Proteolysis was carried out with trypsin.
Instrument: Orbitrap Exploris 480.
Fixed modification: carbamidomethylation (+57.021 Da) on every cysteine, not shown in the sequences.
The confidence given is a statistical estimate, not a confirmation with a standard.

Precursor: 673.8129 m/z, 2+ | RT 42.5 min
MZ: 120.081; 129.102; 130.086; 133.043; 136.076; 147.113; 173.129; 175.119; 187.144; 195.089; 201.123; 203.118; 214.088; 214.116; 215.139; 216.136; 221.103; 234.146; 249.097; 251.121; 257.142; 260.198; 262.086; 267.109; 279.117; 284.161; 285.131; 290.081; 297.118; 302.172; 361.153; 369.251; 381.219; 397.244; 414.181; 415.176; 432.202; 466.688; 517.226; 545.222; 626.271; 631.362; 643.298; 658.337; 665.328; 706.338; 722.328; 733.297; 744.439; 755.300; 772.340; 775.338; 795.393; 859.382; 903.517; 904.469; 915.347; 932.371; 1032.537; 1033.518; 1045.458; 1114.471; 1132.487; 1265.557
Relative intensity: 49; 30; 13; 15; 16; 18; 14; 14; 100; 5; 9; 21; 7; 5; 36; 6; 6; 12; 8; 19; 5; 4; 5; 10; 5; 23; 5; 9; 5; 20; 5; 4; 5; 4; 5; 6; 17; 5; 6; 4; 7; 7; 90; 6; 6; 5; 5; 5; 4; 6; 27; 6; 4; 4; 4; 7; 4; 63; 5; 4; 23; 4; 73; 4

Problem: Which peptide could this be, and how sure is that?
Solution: TLSLCEPNPCR
How sure: secure

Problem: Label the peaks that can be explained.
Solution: 133.043 immonium C(cam) | 173.129 int(LS-CO) | 175.119 y1 | 187.144 a2 | 201.123 int(LS) | 215.139 b2 | 262.086 int(CE-CO) | 284.161 b3-H2O | 290.081 int(CE) | 302.172 b3 | 361.153 int(SLC) | 397.244 b4-H2O | 415.176 y3-NH3 | 432.202 y3 | 466.688 y7^2+ | 626.271 y5-NH3 | 643.298 y5 | 772.340 y6 | 915.347 y7-NH3 | 932.371 y7 | 1045.458 y8 | 1114.471 y9-H2O | 1132.487 y9